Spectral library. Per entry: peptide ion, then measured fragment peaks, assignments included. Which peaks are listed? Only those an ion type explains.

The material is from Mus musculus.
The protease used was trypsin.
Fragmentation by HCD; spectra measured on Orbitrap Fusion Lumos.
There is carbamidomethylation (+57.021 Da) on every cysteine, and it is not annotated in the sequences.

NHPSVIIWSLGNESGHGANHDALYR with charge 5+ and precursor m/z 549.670
159.091[65] W immonium
173.128[33] int. SL-CO
175.118[8] y1
201.122[5] int. SL
235.081[13] b2-NH3
252.108[44] b2
274.117[6] int. WS
338.181[6] y2
387.696[7] y6^2+
397.243[11] int. PSVI
436.193[6] b4
451.264[7] y3
500.280[6] int. IIWS
507.265[6] a5
508.746[14] y9^2+
517.249[20] b5-H2O
522.301[34] y4
533.239[25] y15^3+
535.260[47] b5
570.933[9] y16^3+
577.275[16] y10^2+
599.943[5] y17^3+
605.786[17] y11^2+
620.348[9] a6
631.318[10] b6-NH3
637.327[23] y5
640.296[7] y12-H2O^2+
648.343[100] b6
649.300[32] y12^2+
704.818[13] y13-H2O^2+
713.822[17] y13^2+
733.431[7] a7
761.426[59] b7
770.844[16] y14^2+
774.385[10] y6
790.348[9] y15-H2O^2+
790.842[22] y15-NH3^2+
799.354[90] y15^2+
855.895[23] y16^2+
888.429[10] y7
890.407[7] y17-H2O^2+
899.410[27] y17^2+
959.463[9] y8
1016.487[34] y9
1210.557[6] y11
Estimated confidence: 0.99

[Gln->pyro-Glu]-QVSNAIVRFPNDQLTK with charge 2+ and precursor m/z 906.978
147.112[12] y1
202.081[6] int. SN
215.138[4] int. LT
230.149[10] y2-H2O
248.159[58] y2
298.138[4] b3
327.128[5] int. PND
343.232[4] y3-H2O
361.243[19] y3
384.186[5] a4
394.170[4] b4-H2O
412.180[22] b4
455.186[8] int. PNDQ
471.291[8] y4-H2O
472.275[12] y4-NH3
483.217[94] b5
489.301[24] y4
551.280[9] y9-NH3^2+
596.300[22] b6
604.326[5] y5
609.332[6] y10^2+
695.370[6] b7
701.392[14] y12^2+
801.929[6] y14^2+
815.421[23] y7
851.468[34] b8
897.972[20] prec-H2O^2+
898.469[31] prec-NH3^2+
962.488[14] y8
998.535[39] b9
1101.564[7] y9-NH3
1118.589[18] y9
1200.630[7] y10-NH3
1209.629[14] b11
1217.657[22] y10
1307.635[4] b12-NH3
1324.656[100] b12
1330.738[14] y11
1401.780[5] y12
1452.714[55] b13
1537.803[38] a14
1565.796[36] b14
1638.845[8] a15
1648.831[5] b15-H2O
1649.839[5] b15-H2O 13C
1666.846[17] b15
Estimated confidence: 0.99

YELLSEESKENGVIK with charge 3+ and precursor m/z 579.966
147.112[13] y1
199.179[25] int. LL-CO
215.138[13] int. EL-CO
217.081[9] int. SE
227.174[10] int. LL
243.132[7] int. EL
260.195[21] y2
265.117[100] a2
293.111[59] b2
314.205[7] int. LLS
346.122[8] int. SEE
406.196[13] b3
416.284[6] y4
437.750[7] y8^2+
502.273[7] y9^2+
557.790[7] y10-H2O^2+
566.793[8] y10^2+
610.308[56] y11^2+
641.358[8] y6-H2O
659.368[13] y6
666.850[40] y12^2+
714.872[5] y13-NH3^2+
723.390[29] y13^2+
778.907[12] y14-H2O^2+
787.907[8] y14^2+
874.492[27] y8
1003.532[16] y9
1132.573[13] y10
1219.609[37] y11
Estimated confidence: 0.99

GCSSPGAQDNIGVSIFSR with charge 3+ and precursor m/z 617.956
175.118[4] y1
200.137[4] int. NI-CO
218.058[11] b2
226.117[4] int. PGA
228.133[5] int. NI
230.076[5] int. DN
262.149[4] y2
354.176[8] int. PGAQ
372.150[8] int. GAQD
374.111[5] b4-H2O
392.190[5] y3-NH3
400.181[11] int. DNIG
409.217[17] y3
469.201[13] int. PGAQD
471.216[10] int. QDNI
522.300[9] y4
583.244[10] int. PGAQDN
609.332[48] y5
708.399[16] y6
722.361[5] y14-NH3^2+
730.880[10] y14^2+
765.420[100] y7
878.504[8] y8
974.355[8] b10
992.545[9] y9
1107.572[7] y10
Estimated confidence: 0.99